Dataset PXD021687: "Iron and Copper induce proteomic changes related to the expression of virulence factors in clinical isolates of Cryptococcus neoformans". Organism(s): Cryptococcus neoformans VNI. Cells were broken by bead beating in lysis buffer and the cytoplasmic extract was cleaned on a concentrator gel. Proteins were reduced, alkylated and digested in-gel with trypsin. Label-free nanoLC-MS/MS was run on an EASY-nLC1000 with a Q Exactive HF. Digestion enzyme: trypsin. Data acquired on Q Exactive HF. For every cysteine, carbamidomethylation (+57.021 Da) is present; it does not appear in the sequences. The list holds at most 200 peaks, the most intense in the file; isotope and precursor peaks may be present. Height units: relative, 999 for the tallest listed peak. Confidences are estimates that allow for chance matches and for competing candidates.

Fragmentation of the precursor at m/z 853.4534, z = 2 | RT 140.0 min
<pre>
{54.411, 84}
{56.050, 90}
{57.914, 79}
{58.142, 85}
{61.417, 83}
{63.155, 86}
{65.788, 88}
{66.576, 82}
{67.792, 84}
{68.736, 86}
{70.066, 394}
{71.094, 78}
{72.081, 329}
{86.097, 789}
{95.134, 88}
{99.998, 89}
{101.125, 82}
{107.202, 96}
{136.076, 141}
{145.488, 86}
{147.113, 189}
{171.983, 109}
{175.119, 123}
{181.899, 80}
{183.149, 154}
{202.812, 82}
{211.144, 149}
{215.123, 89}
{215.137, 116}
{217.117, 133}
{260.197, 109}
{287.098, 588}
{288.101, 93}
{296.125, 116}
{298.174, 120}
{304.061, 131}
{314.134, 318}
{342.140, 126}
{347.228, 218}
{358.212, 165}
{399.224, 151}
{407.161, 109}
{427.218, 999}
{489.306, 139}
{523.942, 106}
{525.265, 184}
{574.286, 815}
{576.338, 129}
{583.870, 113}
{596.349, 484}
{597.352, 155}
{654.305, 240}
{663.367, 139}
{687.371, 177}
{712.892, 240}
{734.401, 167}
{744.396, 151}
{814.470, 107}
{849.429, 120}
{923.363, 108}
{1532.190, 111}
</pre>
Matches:
* [Acetyl]-SSPLFLGLDASTQSLK: 99%
Precursor mass error: -0.7 ppm
Explained intensity: 50%
Backbone bonds with an ion: 12 of 15
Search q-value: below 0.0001
Protein match: Xylulose kinase (CNAG_05243, J9VJV0)
Measured neutral mass: 1704.892 Da
Stretches of unproven order: S1-P3, T12-Q13
Labelled peaks: 147.113 (y1), 260.197 (y2), 347.228 (y3), 576.338 (y5), 663.367 (y6), 734.401 (y7), 849.429 (y8), 314.134 (b3), 427.218 (b4), 574.286 (b5), 687.371 (b6), 744.396 (b7), 296.125 (b3-H2O), 399.224 (a4), 183.149 (int PL-CO), 211.144 (int PL), 298.174 (int SPL), 358.212 (int PLF), 70.066 (immonium P), 86.097 (immonium L/I)